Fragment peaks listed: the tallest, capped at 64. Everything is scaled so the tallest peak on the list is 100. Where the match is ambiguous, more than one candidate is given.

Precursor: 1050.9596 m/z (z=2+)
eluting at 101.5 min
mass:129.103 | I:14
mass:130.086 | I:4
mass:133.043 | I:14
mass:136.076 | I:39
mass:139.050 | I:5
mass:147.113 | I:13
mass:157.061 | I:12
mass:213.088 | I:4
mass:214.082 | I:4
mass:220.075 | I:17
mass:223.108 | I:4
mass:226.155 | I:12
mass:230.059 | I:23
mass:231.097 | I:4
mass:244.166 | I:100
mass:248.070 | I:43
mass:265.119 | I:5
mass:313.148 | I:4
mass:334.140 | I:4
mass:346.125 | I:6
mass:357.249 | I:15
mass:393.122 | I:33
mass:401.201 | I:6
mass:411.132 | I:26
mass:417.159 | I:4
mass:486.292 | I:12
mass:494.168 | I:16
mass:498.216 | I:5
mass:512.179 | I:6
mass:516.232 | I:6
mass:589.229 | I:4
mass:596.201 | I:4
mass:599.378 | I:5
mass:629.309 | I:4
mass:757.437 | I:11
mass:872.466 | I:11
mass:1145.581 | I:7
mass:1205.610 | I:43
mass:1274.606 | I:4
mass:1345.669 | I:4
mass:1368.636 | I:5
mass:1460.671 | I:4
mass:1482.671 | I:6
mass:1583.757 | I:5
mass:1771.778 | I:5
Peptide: C(cam)SYTEDAEC(cam)IDGTIEIPK
Estimated probability: 99%
PTMs: carbamidomethylation on C1 and carbamidomethylation on C9
Calculated monoisotopic mass: 2099.9027 Da
Matched intensity: 80%
Bonds covered: 14 of 17
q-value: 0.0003
Source protein: Beta-2-glycoprotein 1 (APOH, P33703)
Organism: Canis lupus
Measured neutral mass: 2099.905 Da
Stretches of unproven order: C1-S2, C9-I10, G12-T13
What each peak is: 147.11: y1+ +K, 244.17: y2+ +P, 357.25: y3+ +I, 486.29: y4+ +E, 599.38: y5+ +I, 757.44: y7+ +GT, 872.47: y8+ +D, 1145.58: y10+ +C(cam)I, 1274.61: y11+ +E, 1345.67: y12+ +A, 1460.67: y13+ +D, 248.07: b2+ +C(cam)S, 411.13: b3+ +Y, 512.18: b4+ +T, 129.10: y1-H2O+, 130.09: y1-NH3+, 226.16: y2-H2O+, 629.31: y11-NH3++, 230.06: b2-H2O+, 393.12: b3-H2O+, 494.17: b4-H2O+, 133.04: a1+, 220.08: a2+, 213.09: int TE-H2O, 231.10: int TE, 265.12: int YT, 346.13: int TED, 401.20: int GTIE, 417.16: int TEDA, 136.08: Y immonium

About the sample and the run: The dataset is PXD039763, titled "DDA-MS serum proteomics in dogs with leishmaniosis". Sampled organism(s): Canis lupus familiaris. Pooled serum digested with trypsin, optionally ProteoMiner-enriched or SCX-fractionated (100, 200, 400 mM NH4HCO3); iRT peptides added; nanoLC 120 min gradient, Q Exactive Plus DDA Top10. Proteins were cut into peptides with trypsin.